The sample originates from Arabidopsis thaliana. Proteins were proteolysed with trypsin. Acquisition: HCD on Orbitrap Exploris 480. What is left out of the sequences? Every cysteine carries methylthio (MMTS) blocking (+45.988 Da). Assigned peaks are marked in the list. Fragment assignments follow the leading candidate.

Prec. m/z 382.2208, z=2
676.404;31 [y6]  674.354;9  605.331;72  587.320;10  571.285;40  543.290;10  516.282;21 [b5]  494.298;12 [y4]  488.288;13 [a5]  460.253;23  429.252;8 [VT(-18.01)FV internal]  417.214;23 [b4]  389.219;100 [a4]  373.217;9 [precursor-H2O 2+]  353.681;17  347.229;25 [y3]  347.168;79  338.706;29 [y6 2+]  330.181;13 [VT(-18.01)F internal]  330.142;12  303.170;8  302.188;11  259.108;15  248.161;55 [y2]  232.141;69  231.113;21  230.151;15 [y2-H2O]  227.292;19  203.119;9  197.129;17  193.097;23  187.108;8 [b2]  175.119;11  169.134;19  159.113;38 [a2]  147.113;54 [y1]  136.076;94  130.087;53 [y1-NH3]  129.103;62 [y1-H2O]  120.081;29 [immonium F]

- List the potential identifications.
  SVT(-18.01)FVTK, fairly high

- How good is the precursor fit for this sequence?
  From the calculated m/z, 382.2211, an error of -0.7 ppm follows.

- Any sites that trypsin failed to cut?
  No, none.

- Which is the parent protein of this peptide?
  Nitrilase 1 (NIT1, P32961), residues 330 to 336 (other genes whose proteins hold it: 2).

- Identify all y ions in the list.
  y1, y2, y3, y4 and y6.